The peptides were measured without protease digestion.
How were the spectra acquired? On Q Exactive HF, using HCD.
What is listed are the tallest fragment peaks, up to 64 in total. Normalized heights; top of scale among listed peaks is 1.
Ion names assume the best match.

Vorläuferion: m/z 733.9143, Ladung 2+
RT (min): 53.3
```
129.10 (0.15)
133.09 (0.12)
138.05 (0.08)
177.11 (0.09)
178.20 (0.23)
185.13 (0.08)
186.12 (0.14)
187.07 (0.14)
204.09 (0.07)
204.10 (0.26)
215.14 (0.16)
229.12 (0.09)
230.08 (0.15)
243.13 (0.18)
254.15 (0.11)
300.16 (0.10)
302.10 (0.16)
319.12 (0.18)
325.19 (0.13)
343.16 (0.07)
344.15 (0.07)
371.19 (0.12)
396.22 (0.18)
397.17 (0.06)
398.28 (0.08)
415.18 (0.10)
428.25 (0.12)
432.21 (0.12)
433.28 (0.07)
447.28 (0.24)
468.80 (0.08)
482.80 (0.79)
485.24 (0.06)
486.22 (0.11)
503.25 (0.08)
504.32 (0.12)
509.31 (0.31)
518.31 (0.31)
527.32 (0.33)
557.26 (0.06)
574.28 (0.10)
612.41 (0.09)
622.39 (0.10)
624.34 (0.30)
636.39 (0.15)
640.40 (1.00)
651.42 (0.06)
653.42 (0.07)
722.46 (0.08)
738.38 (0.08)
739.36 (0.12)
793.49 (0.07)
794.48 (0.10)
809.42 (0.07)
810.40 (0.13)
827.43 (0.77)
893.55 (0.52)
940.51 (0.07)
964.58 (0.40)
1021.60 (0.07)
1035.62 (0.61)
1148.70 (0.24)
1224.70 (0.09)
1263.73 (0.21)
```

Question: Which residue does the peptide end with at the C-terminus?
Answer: Alanine [A].

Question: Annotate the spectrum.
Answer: y2 +NA at 204.10, y3 +D at 319.12, y4 +L at 432.21, y5 +A at 503.25, y6 +A at 574.28, y9 +PGV at 827.43, y10 +L at 940.51, y13 +GKV at 1224.70, b2 +LE at 243.13, b3 +G at 300.16, b4 +K at 428.25, b5 +V at 527.32, b6 +L at 640.40, b8 +PG at 794.48, b9 +V at 893.55, b9^2 at 447.28, b10 +A at 964.58, b10^2 at 482.80, b11 +A at 1035.62, b11^2 at 518.31, b12 +L at 1148.70, b13 +D at 1263.73, y2-NH3 at 187.07, y3-NH3 at 302.10, y4-NH3 at 415.18, y5-H2O at 485.24, y5-NH3 at 486.22, y6-NH3 at 557.26, y9-H2O at 809.42, y9-NH3 at 810.40, b5-H2O at 509.31, b6-H2O at 622.39, a2 at 215.14, a6 at 612.41, int AL at 185.13, int GK at 186.12, int LD at 229.12, int DN at 230.08, int PGV at 254.15, int PGVA at 325.19, int LDN at 343.16, int AALD at 371.19, int PGVAA at 396.22, int GKVL at 398.28

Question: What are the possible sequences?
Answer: LEGKVLPGVAALDNA
Posterior probability: 99%

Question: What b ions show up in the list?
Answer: b2, b3, b4, b5, b6, b8, b9, b10, b11, b12 and b13.

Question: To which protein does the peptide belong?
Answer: Phosphoglycerate kinase (LOC112281452, A9TC11), residues 461 to 475.